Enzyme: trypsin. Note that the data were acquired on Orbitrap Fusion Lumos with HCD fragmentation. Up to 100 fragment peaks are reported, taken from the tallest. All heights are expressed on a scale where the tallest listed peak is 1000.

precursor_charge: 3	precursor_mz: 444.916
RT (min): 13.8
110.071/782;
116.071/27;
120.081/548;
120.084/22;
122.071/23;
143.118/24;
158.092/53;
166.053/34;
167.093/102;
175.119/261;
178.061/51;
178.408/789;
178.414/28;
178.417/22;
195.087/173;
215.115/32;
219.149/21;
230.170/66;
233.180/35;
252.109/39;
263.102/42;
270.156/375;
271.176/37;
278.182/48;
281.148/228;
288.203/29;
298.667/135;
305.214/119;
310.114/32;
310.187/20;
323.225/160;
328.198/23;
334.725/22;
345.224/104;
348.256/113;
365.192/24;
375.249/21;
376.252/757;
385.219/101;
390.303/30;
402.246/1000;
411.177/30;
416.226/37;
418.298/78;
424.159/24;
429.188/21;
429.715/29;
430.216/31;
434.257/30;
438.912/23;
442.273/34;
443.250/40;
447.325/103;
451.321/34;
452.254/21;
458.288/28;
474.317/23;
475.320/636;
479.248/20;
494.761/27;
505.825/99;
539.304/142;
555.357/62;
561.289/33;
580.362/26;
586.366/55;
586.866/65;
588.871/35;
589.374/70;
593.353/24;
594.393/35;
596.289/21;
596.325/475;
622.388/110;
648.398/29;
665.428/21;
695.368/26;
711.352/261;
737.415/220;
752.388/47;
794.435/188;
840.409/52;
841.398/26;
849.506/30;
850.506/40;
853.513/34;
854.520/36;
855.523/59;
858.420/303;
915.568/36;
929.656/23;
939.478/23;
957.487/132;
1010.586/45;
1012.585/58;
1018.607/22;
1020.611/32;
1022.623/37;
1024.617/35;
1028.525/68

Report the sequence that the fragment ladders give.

The 3+ precursor at m/z 444.916 corresponds to a neutral mass of 1331.726 Da.

Series: y; read from: C-terminus; start: water plus a proton (19.018):
y1 175.119: +156.101 = R
y2 288.203: +113.084 = L/I
y3 345.224: +57.021 = G
y4 402.246: +57.022 = G
y5 539.304: +137.058 = H
y6 596.325: +57.021 = G
y7 711.352: +115.027 = D
y8 858.420: +147.068 = F
y9 957.487: +99.067 = V
From the final y ion to the whole peptide (MH+): 375.25 = A with the terminal +304.21

With a proton (1.007) as the starting point, the b ladder from the N-terminus reads:
b1 376.252: +375.245 = A with the terminal +304.21
b2 475.320: +99.068 = V
b3 622.388: +147.068 = F
b4 737.415: +115.027 = D
b5 794.435: +57.020 = G

Answer: the peptide is [TMTpro]-AVFDGHGGIR, with calculated mass 1331.727 Da. The ladders do not distinguish L from I.

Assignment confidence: 99%
Ions assigned: immonium H = 110.071, immonium F = 120.081, y1-NH3 = 158.092, int GH-CO = 167.093, y1 = 175.119, int GH = 195.087, int GHG = 252.109, int FD = 263.102, y5 2+ = 270.156, y2-NH3 = 271.176, y2 = 288.203, y6 2+ = 298.667, tag ion = 305.214, int DGH = 310.114, y3-NH3 = 328.198, y3 = 345.224, a1 = 348.256, int HGGI = 365.192, b1 = 376.252, y4-NH3 = 385.219, y4 = 402.246, y8 2+ = 429.715, y8 2+ M+1 = 430.216, parent-H2O 3+ = 438.912, a2 = 447.325, b2 = 475.320, y9 2+ = 479.248, b7 2+ = 494.761, y5 = 539.304, a3 = 594.393, y6 = 596.325, b3 = 622.388, y7 = 711.352, b4 = 737.415, b5 = 794.435, y8-H2O = 840.409, y8-NH3 = 841.398, y8 = 858.420, y9-H2O = 939.478, y9 = 957.487